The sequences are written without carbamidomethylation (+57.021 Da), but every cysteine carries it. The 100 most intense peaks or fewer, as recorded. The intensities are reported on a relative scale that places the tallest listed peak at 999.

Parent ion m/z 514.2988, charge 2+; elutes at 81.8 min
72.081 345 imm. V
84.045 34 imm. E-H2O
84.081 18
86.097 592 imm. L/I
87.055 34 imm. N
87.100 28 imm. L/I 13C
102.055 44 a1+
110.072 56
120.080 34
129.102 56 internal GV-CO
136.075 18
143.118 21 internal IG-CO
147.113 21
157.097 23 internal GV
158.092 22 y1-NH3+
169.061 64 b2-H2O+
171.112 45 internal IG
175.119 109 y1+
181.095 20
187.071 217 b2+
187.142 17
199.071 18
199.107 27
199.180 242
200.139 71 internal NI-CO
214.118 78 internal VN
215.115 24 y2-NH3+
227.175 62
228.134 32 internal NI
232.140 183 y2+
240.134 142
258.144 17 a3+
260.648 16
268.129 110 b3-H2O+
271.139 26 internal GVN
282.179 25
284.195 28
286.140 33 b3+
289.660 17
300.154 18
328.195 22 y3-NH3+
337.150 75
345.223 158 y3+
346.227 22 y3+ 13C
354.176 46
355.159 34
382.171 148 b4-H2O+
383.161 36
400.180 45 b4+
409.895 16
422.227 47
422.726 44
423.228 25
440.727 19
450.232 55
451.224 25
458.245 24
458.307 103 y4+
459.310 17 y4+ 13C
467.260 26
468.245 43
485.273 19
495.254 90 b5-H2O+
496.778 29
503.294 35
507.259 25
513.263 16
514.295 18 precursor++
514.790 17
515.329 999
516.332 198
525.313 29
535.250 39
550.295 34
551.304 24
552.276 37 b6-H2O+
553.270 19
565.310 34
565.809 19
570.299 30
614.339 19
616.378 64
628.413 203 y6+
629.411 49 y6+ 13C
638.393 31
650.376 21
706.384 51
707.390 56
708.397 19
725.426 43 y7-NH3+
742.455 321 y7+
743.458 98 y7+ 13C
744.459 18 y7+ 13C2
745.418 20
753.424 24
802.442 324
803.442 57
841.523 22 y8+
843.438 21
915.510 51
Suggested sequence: EGVNIGLIGR, probability 0.99
Share of listed intensity explained: 50%; Cleavages seen: 7 of 9; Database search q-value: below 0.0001; Organism: Bacillus atrophaeus; Order not fixed by the main ion series: E1-G2, I5-G6
Likely also present: LLGELQSLR, 2+, precursor 514.81. Ions: b2+ (227.18) | b3+ (284.20) | y4+ (503.29) | y5+ (616.38) | y6+ (745.42) | y7+ (802.44)

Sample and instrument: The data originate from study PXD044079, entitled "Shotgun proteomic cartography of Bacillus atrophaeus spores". The sample was taken from Bacillus atrophaeus ATCC 9372. The sample was digested using trypsin. MS used: Q Exactive HF.